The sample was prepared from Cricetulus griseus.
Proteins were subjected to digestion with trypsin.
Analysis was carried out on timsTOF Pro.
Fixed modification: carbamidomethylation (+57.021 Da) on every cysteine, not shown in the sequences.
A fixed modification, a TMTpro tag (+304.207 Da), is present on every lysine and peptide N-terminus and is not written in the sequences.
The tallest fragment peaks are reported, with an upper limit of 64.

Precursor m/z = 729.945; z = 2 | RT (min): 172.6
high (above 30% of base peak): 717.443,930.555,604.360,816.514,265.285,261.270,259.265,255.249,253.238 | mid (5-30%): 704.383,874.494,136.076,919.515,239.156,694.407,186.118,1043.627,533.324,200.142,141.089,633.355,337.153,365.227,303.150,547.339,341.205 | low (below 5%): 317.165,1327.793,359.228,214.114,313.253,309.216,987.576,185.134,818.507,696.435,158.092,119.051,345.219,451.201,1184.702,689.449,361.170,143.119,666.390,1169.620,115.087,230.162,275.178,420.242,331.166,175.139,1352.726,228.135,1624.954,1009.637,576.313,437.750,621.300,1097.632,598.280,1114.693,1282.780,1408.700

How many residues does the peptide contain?
A total of 11 residues.

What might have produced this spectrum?
#1 DIALVNLANVL - very high, 99%

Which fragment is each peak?
y3 (345.219) | b1 (420.242) | b2 (533.324) | b3 (604.360) | a4 (689.449) | b4 (717.443) | b5 (816.514) | b6 (930.555) | b7 (1043.627) | b8-NH3 (1097.632) | b8 (1114.693) | b10 (1327.793)

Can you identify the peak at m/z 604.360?
m/z 604.360, ion b3, the first 3 residues (DIA), charge 1+.

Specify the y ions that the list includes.
y3.

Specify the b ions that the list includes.
b1, b2, b3, b4, b5, b6, b7, b8 and b10.